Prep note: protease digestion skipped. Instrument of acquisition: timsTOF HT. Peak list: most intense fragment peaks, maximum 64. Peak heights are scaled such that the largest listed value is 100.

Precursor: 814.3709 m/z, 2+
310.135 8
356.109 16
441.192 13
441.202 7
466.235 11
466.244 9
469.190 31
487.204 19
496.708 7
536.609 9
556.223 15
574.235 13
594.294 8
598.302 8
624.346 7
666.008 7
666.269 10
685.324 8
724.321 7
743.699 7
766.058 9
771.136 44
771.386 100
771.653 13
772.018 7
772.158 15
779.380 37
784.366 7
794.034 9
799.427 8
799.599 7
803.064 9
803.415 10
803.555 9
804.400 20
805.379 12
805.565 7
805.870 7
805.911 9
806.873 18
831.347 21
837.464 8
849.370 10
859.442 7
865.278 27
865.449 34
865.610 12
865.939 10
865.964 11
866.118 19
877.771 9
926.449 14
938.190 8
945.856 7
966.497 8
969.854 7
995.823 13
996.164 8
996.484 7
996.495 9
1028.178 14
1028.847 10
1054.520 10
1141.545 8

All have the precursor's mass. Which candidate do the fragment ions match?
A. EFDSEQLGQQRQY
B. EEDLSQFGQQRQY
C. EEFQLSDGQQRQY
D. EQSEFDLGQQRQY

Best fit: B
Series b and y, matched ions: 5 for A, 11 for B, 6 for C and 5 for D.

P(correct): 99%
Peaks accounted for:
310.135	y2
466.244	y3
594.294	y4
779.380	y6
926.449	y7
1054.520	y8
1141.545	y9
685.324	y11^2+
487.204	b4
574.235	b5
849.370	b7
356.109	b3-18
469.190	b4-18
556.223	b5-18
831.347	b7-18
805.379	precursor-18^2+
805.870	precursor-17^2+